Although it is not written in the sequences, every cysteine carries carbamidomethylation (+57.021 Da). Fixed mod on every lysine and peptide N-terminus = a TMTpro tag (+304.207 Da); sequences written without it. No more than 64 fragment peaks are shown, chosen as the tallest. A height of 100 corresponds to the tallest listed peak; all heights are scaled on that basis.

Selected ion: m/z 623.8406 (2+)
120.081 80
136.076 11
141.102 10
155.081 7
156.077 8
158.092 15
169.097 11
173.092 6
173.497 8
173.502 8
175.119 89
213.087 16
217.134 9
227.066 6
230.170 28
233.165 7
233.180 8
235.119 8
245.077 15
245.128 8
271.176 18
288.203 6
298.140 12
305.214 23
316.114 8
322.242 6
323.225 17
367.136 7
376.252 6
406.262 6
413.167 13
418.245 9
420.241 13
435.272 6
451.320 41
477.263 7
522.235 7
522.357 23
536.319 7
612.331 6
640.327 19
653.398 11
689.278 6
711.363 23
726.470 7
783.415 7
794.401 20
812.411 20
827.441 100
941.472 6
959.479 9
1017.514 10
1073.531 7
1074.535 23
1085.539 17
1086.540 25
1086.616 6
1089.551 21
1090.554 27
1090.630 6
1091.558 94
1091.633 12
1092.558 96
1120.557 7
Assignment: DGYATFLR (99%)
Mods: only the fixed ones
Theoretical neutral mass: 1245.6678 Da
Backbone bonds with an ion: 7 of 7
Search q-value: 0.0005
From protein: Intraflagellar transport 25 (Ift25, B1WC57)
Position in protein: 194-201
Annotated peaks:
175.119 y1
288.203 y2
435.272 y3
536.319 y4
827.441 y7
420.241 b1
477.263 b2
640.327 b3
711.363 b4
812.411 b5
959.479 b6
158.092 y1-NH3
271.176 y2-NH3
418.245 y3-NH3
794.401 b5-H2O
941.472 b6-H2O
612.331 a3
120.081 imm(F)
136.076 imm(Y)
305.214 whole tag

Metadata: Organism of origin: Rattus norvegicus. The sample: material: whole brain. Digestion: trypsin. The instrument was Orbitrap Fusion, and the fragmentation method was HCD.